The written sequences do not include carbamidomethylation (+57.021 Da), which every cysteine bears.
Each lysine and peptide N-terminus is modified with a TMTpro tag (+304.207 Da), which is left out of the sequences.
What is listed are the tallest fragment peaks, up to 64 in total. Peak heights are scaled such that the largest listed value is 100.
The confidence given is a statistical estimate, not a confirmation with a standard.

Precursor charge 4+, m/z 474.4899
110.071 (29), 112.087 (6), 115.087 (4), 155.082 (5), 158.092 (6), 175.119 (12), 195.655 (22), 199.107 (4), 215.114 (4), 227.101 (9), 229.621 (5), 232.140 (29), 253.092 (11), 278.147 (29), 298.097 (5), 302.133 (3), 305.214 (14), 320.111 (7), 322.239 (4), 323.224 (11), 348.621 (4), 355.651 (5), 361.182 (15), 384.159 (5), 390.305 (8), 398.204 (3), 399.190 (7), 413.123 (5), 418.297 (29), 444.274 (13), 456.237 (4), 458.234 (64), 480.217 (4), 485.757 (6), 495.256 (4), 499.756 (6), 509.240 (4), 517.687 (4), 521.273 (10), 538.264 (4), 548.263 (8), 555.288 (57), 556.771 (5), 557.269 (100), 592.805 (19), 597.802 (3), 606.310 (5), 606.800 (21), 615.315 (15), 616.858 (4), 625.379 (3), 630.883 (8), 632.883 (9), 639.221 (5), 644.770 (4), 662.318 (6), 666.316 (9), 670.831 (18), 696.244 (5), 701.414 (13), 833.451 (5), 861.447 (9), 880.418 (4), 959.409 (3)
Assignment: IGPECHDVQPPEGR [0.99]
Modifications: only the fixed ones | Matched intensity: 74% | Cleavages seen: 11 of 13 | Protein's organism: Homo sapiens
Assigned peaks: 175.119 y1, 232.140 y2, 361.182 y3, 458.234 y4, 229.621 y4 2+, 555.288 y5, 278.147 y5 2+, 418.297 b1, 701.414 b4, 861.447 b5, 499.756 b6 2+, 557.269 b7 2+, 606.800 b8 2+, 670.831 b9 2+, 158.092 y1-NH3, 215.114 y2-NH3, 538.264 y5-NH3, 666.316 y6-NH3, 880.418 y8-NH3, 509.240 y9-NH3 2+, 548.263 b7-H2O 2+, 597.802 b8-H2O 2+, 662.318 b9-NH3 2+, 390.305 a1, 833.451 a5, 155.082 internal GP, 199.107 internal PE-CO, 227.101 internal PE, 253.092 internal HD, 298.097 internal CH, 413.123 internal CHD, 480.217 internal HDVQ, 639.221 internal PECHD, 110.071 immonium H, 112.087 immonium R-NH3, 305.214 whole tag

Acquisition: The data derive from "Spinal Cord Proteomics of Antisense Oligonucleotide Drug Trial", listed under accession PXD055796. The sample was obtained from Homo sapiens. Recorded for this sample: run type: fraction series; material: spinal cord tissue; extract: high-pH reversed-phase peptide fraction; fraction: 43. Protease used: trypsin. Instrument: Orbitrap Astral; fragmentation: HCD.